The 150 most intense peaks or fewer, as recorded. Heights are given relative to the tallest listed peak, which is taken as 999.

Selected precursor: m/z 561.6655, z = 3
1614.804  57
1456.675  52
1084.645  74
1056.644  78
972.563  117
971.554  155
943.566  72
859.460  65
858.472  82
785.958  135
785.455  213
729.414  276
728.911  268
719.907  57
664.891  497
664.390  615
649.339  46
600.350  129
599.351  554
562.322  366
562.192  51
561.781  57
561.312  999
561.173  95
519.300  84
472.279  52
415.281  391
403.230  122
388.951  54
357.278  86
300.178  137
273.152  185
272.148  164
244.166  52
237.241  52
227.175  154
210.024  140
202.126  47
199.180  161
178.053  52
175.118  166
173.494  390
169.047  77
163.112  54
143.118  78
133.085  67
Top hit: ILEPGLNVLIPVLDR with a sodium ion in place of a proton (+21.982 Da) (unlocalised) (fairly confident, 90%)
Marked peaks:
ion	m/z
y1	175.118
a2	199.180
b2	227.175
y5 2+	300.178
y3	403.230
y5	599.351
y5 13C	600.350
y13-H2O 2+	719.907
y13 2+	728.911
y13 2+ 13C	729.414
y14 2+	785.455
y14 2+ 13C	785.958
b8	858.472
b9	971.554
b9 13C	972.563
a10	1056.644
b10	1084.645

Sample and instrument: This sample is of Mus musculus origin. The study asks why tumor-associated macrophages cross-present antigens poorly, linking this to hyperactive lysosomal cysteine protease activity, and tests a lysosome-targeted DNA nanodevice (E64-DNA) that inhibits these proteases in mouse tumor models. Proteomics compared whole-cell lysates of M1 and M2 bone marrow-derived macrophages and sorted M1-like and M2-like tumor-associated macrophages. Enzyme used for proteolysis: trypsin. Recorded with HCD fragmentation (instrument: Orbitrap Fusion Lumos).